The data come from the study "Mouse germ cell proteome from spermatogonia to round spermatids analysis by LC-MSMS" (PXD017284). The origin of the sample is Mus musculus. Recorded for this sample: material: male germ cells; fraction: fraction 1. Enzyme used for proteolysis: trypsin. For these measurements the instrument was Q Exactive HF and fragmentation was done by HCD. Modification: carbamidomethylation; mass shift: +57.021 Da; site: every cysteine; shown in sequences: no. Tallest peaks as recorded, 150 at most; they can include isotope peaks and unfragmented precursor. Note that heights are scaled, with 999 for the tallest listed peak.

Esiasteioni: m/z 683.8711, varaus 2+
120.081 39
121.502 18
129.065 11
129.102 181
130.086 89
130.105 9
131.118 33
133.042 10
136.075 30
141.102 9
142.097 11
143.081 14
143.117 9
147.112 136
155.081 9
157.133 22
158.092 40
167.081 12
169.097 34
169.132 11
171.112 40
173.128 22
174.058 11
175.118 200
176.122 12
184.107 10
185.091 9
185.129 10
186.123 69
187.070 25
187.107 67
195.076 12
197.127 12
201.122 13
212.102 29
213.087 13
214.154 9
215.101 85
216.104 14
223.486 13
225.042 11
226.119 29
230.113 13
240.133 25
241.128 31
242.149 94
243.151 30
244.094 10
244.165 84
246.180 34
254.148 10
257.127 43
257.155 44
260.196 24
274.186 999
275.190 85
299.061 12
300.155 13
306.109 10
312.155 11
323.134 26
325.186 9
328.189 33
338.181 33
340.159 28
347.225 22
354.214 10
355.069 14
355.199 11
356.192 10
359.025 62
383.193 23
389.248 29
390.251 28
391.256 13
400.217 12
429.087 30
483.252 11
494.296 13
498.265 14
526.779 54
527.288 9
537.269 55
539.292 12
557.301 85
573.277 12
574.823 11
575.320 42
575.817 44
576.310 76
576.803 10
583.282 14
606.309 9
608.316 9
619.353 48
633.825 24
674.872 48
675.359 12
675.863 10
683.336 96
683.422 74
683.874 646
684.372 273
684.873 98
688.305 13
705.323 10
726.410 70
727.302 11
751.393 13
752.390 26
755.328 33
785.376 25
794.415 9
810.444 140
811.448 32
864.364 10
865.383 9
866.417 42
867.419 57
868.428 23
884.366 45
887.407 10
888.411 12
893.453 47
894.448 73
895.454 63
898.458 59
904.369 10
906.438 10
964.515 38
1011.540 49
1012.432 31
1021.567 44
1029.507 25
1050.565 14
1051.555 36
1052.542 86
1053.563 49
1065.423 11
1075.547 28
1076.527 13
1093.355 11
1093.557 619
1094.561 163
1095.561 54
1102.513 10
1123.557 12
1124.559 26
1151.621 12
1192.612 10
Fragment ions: 175.118 (y1 +R) | 274.186 (y2 +V) | 810.444 (y7) | 619.353 (y11^2) | 187.070 (b2 +EG) | 300.155 (b3 +I) | 557.301 (b5 +TR) | 1093.557 (b10) | 158.092 (y1-NH3) | 1050.565 (y9-NH3) | 383.193 (b4-H2O) | 539.292 (b5-H2O) | 1075.547 (b10-H2O) | 1076.527 (b10-NH3) | 674.872 (parent-H2O^2) | 675.359 (parent-NH3^2) | 683.874 (parent^2) | 143.117 (int GI-CO) | 171.112 (int GI) | 187.107 (int VD-CO) | 215.101 (int VD) | 226.119 (int PQ) | 325.186 (int PQV) | 176.122 (y1 M+1) | 216.104 (int VD M+1) | 275.190 (y2 M+1) | 675.863 (parent-NH3^2 M+1) | 684.372 (parent^2 M+1) | 684.873 (parent^2 M+2) | 811.448 (y7 M+1) | 1094.561 (b10 M+1) | 1095.561 (b10 M+2)
Peptide: EGITRPPQVDVR, 0.99
Chemical formula: C58H99N19O19; Intensity explained: 53%; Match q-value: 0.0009; From protein: SR-related and CTD-associated factor 8 (Scaf8, Q6DID3); Stretches of unproven order: T4-R5, P6-D10